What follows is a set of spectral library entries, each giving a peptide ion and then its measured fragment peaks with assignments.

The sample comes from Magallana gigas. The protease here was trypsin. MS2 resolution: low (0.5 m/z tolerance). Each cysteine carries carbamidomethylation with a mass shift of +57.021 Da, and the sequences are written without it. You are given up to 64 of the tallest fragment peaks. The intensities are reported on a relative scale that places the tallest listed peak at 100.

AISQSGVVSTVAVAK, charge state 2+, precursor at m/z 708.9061
(303.1 | 11.5), (388.3 | 10.7) <y4+>, (487.2 | 17.3) <b5+ or y5+>, (544.3 | 8.7) <b6+>, (550.6 | 14.7), (551.4 | 10.4), (557.9 | 11.3), (564.5 | 10.9),
(573.4 | 10.8) <y12++>, (588.3 | 16.1) <y6+>, (599.9 | 34.5), (607.9 | 37.2), (616.5 | 100.0), (617.4 | 35.3), (622.6 | 9.5), (625.3 | 10.0) <b7-H2O+>,
(626.3 | 9.0), (643.3 | 26.5) <b7+>, (646.3 | 13.9), (658.7 | 14.3), (659.3 | 17.7), (660.1 | 9.0), (673.5 | 17.0) <y14++>, (675.4 | 46.5) <y7+>,
(676.4 | 23.4) <y7+ isotope>, (681.6 | 10.2), (685.7 | 15.8), (686.7 | 9.4), (689.1 | 24.5), (690.2 | 15.5), (691.2 | 62.6), (692.3 | 10.5),
(693.4 | 11.7), (695.6 | 15.0), (696.4 | 10.7), (697.9 | 9.0), (699.1 | 39.1), (700.0 | 80.7) <prec-H2O++>, (700.9 | 9.9), (742.4 | 11.7) <b8+>,
(745.4 | 30.7), (746.3 | 12.2), (766.6 | 32.8), (767.6 | 8.7), (774.5 | 69.2) <y8+>, (775.4 | 18.6) <y8+ isotope>, (783.5 | 13.3), (795.6 | 18.0),
(801.4 | 25.1) <a9+>, (802.3 | 12.3), (806.6 | 18.7), (828.6 | 8.7), (866.3 | 11.8), (873.5 | 44.4) <y9+>, (874.5 | 13.6) <y9+ isotope>, (930.5 | 43.5) <y10+>,
(931.5 | 16.1) <y10+ isotope>, (1001.4 | 16.2), (1002.5 | 12.2), (1017.5 | 37.1) <y11+>, (1018.5 | 13.0) <y11+ isotope>, (1199.5 | 14.2) <b13+>, (1200.7 | 9.2) <b13+ isotope>, (1232.6 | 10.2) <y13+>
Chance of being right: 0.99

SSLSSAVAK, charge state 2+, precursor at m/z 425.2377
(129.1 | 1.7), (147.1 | 3.4), (175.1 | 10.3) <b2+>, (187.1 | 5.2), (188.2 | 1.7), (215.1 | 4.9), (216.1 | 5.0), (218.2 | 3.1) <y2+>,
(270.2 | 12.4) <b3-H2O+>, (288.3 | 2.9) <b3+>, (295.3 | 1.6), (296.2 | 1.8), (317.4 | 1.2), (338.3 | 7.7) <y7++>, (357.3 | 1.4), (368.9 | 1.4),
(370.4 | 1.2), (375.3 | 4.9) <b4+>, (381.6 | 2.0), (388.4 | 2.8) <y4+>, (389.5 | 1.4), (393.6 | 1.8), (397.5 | 1.4), (401.3 | 2.2),
(402.5 | 1.4), (403.5 | 1.8), (404.6 | 1.7), (407.3 | 13.5), (408.4 | 2.8), (409.6 | 2.1), (410.5 | 2.1), (413.0 | 5.3),
(414.0 | 2.9), (416.2 | 100.0) <prec-H2O++>, (416.8 | 24.8), (418.9 | 5.3), (445.4 | 1.3), (475.3 | 7.2) <y5+>, (516.5 | 1.2), (520.4 | 3.7),
(521.4 | 1.7), (529.5 | 22.8), (530.3 | 2.9), (544.3 | 1.7), (562.3 | 38.4) <y6+>, (563.3 | 4.9) <y6+ isotope>, (586.5 | 1.4), (587.5 | 1.5),
(588.4 | 1.9), (589.4 | 1.4), (602.2 | 3.6), (603.4 | 1.9), (614.4 | 1.5), (632.4 | 2.6) <b7+>, (633.4 | 7.1), (634.4 | 19.7),
(635.4 | 4.1), (636.4 | 1.2), (648.5 | 2.1), (675.4 | 41.0) <y7+>, (676.5 | 6.4) <y7+ isotope>, (703.4 | 2.2) <b8+>, (736.4 | 1.2), (762.5 | 1.3)
Chance of being right: 0.99